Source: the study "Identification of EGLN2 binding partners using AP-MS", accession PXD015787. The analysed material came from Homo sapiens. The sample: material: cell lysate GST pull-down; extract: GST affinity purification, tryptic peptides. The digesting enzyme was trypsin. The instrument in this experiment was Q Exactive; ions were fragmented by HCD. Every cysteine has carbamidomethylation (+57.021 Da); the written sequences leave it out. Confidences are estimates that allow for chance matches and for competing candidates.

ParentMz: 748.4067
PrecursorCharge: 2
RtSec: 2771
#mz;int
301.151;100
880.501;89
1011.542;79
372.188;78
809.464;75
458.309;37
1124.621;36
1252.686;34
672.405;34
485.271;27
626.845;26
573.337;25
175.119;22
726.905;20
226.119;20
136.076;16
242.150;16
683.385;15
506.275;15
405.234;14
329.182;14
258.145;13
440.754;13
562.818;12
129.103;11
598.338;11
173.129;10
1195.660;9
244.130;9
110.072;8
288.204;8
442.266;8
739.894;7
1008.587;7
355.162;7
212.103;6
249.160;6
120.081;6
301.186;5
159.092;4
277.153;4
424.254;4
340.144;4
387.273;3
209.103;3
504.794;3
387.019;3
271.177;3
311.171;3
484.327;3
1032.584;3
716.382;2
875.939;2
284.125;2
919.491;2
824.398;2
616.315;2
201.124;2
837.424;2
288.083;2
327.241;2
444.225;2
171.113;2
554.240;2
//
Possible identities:
1. (carb)-SIGALMAHVDAVIR (prob. 90%)
Modifications: carbamylation on the N-terminus
Monoisotopic mass: 1494.7977 Da
Mass error: +0.8 ppm
Share of listed intensity explained: 82%
Backbone bonds with an ion: 13 of 13
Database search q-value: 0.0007
Protein match: Prolyl hydroxylase EGLN2 (EGLN2, Q96KS0)
Location: 252-265
Peak identities: y1 at 175.119, y2 at 288.204, y3 at 387.273, y4 at 458.309, y5 at 573.337, y6 at 672.405, y7 at 809.464, y7^2+ at 405.234, y8 at 880.501, y8^2+ at 440.754, y9 at 1011.542, y9^2+ at 506.275, y10 at 1124.621, y10^2+ at 562.818, y11 at 1195.660, y11^2+ at 598.338, y12 at 1252.686, y12^2+ at 626.845, y13^2+ at 683.385, b2 at 244.130, b3 at 301.151, b4 at 372.188, b5 at 485.271, b6 at 616.315, y2-NH3 at 271.177, b2-H2O at 226.119, p-NH3^2+ at 739.894, IG internal at 171.113, AH internal at 209.103, IGA internal at 242.150, MAH internal at 340.144, imm H at 110.072